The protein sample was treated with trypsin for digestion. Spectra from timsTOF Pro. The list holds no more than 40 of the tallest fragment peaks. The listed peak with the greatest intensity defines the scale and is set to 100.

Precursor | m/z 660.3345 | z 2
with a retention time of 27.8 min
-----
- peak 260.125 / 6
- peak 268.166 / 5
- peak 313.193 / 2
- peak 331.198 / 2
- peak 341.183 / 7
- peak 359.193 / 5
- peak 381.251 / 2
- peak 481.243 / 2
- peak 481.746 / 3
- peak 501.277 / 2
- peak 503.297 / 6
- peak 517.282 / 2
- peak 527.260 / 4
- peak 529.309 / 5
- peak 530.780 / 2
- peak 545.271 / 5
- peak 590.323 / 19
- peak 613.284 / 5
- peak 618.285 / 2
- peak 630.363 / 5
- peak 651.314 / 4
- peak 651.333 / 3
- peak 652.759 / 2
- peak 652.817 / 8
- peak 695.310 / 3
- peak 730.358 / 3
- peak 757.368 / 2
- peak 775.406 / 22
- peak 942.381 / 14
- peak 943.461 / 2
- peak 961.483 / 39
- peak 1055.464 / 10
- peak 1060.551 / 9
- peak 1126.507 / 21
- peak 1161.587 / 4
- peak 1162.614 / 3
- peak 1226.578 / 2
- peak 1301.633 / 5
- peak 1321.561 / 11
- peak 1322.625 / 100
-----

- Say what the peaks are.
  503.297 → y4
590.323 → y5 +S
775.406 → y7 +NA
961.483 → y8 +W
481.243 → y8^2
1060.551 → y9 +V
530.780 → y9^2
1161.587 → y10 +T
260.125 → b3 +SAT
359.193 → b4 +V
545.271 → b5 +W
730.358 → b7 +NA
943.461 → y8-H2O
341.183 → b4-H2O
527.260 → b5-H2O
331.198 → a4
651.333 → prec-H2O^2

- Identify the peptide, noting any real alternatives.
  1) SATVWNASLNTR, probability 99%

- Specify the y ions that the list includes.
  y4, y5, y7, y8, y9 and y10.

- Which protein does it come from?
  TonB-dependent receptor (CCNA_00138, A0A0H3C625), residues 675 to 686.